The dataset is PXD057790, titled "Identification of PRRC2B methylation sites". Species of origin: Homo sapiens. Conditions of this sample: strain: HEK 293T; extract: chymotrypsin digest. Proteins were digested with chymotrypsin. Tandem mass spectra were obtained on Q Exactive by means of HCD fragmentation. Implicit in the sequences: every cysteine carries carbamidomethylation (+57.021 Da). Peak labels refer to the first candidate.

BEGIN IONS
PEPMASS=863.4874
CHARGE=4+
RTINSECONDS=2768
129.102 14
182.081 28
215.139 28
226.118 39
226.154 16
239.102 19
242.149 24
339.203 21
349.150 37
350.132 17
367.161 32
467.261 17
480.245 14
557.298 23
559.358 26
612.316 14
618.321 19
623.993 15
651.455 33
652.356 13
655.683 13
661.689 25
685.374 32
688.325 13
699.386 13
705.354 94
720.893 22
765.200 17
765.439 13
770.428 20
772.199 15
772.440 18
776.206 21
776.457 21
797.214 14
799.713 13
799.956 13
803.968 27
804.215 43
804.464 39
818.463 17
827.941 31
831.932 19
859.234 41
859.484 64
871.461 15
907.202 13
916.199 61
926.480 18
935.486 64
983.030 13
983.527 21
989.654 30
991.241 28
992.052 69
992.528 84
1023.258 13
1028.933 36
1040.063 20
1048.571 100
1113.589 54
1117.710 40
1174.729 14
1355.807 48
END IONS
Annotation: 182.081 = y1 | 239.102 = y2 | 367.161 = y3 | 480.245 = y4 | 705.354 = y6 | 1355.807 = y12 | 818.463 = y22^3 | 1113.589 = b9 | 557.298 = b9^2 | 685.374 = b11^2 | 720.893 = b12^2 | 770.428 = b13^2 | 827.941 = b14^2 | 871.461 = b15^2 | 935.486 = b16^2 | 623.993 = b16^3 | 661.689 = b17^3 | 1048.571 = b18^2 | 699.386 = b18^3 | 916.199 = b24^3 | 991.241 = b26^3 | 1028.933 = b27^3 | 349.150 = y3-18 | 350.132 = y3-17 | 688.325 = y6-17 | 926.480 = b16-18^2 | 983.030 = b17-18^2 | 1040.063 = b18-17^2 | 215.139 = a2 | 859.234 = precursor-17^4 | 226.118 = int. PQ | 226.154 = int. PK | 242.149 = int. QI | 339.203 = int. IPQ | 467.261 = int. PQLQ | 651.455 = int. PKIKAI | 859.484 = precursor-17^4 M+1 | 983.527 = b17-18^2 M+1
Peptide matches:
1. EITEQRKIDQKAVDSQILPKIKAIPQLQGY, probability 0.99
PTMs: none
Elemental formula: C154H260N42O47
Error: -1.2 ppm
Cleavages seen: 15 of 29
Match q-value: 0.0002
Observed mass: 3449.920 Da
Order not fixed by the main ion series: E1-I8, Q10-K11, P19-I24, P25-Q26